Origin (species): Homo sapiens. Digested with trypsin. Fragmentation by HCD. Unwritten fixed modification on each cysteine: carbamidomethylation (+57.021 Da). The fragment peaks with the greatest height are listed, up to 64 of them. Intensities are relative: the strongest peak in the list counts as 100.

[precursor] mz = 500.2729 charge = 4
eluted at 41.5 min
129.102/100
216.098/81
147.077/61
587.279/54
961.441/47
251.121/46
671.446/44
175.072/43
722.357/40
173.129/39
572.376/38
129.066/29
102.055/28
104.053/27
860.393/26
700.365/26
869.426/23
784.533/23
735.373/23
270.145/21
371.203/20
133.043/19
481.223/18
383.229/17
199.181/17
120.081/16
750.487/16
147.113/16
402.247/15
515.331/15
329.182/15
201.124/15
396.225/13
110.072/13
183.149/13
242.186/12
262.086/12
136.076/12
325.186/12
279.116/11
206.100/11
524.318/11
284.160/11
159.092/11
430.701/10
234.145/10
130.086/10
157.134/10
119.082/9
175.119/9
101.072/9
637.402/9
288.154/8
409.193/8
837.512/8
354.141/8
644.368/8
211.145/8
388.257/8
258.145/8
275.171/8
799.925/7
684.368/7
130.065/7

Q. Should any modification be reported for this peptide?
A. None.

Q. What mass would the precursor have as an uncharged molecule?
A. (m/z − 1.00728) × 4 = 1997.062 Da.

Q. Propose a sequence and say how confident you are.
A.
  SSLLKPLNAITCISEHSK	very high

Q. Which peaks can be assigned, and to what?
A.
y1-H2O 129.102
a2 147.077
y5 587.279
y8 961.441
b2 175.072
imm(E) 102.055
y7 860.393
y6 700.365
y13^2 735.373
b3-H2O 270.145
y3 371.203
imm(C(cam)) 133.043
y8^2 481.223
b4-H2O 383.229
y1 147.113
PLNA internal 396.225
imm(H) 110.072
PLN internal 325.186
y7^2 430.701
y2 234.145
y1-NH3 130.086
b3 288.154
SEH internal 354.141

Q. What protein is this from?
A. Terminal uridylyltransferase 7 (TUT7, Q5VYS8), residues 638 to 655.

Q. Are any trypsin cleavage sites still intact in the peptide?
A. None.

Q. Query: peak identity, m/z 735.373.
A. m/z 735.373, ion y13^2, the last 13 residues (PLNAITCISEHSK), charge 2+.